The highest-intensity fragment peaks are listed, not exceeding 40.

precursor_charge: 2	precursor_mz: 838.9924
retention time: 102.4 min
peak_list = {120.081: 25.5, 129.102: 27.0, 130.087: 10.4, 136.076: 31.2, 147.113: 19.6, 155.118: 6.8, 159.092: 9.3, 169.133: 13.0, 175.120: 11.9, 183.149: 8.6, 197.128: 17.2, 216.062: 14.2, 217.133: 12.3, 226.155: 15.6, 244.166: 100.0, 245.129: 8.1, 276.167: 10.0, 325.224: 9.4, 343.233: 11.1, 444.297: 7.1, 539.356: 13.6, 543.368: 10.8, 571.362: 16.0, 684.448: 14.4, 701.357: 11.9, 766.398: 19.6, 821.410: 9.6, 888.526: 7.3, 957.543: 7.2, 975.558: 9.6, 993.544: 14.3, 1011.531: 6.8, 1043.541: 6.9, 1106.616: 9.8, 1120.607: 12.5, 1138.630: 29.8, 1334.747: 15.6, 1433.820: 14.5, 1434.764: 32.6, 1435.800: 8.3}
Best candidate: [+26.0157]-KGIFVIGFSYPVVPK
Conf.: 50%
Explained peaks: {"147.11": "y1", "244.17": "y2", "343.23": "y3", "539.36": "y5", "993.54": "y9", "1106.62": "y10", "155.12": "b1", "325.22": "b3", "571.36": "b5", "684.45": "b6", "888.53": "b8", "975.56": "b9", "1138.63": "b10", "1334.75": "b12", "1433.82": "b13", "129.10": "y1-H2O", "130.09": "y1-NH3", "226.16": "y2-H2O", "1120.61": "b10-H2O", "543.37": "a5", "169.13": "internal PV-CO", "197.13": "internal PV", "120.08": "imm. F", "136.08": "imm. Y"}

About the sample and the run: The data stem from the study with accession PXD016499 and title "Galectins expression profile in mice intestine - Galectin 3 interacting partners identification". The sample comes from Mus musculus. Experimental condition: strain: C57BL/6; material: jejunum enterocytes. The enzyme used for digestion was trypsin. Method used for fragmentation: HCD.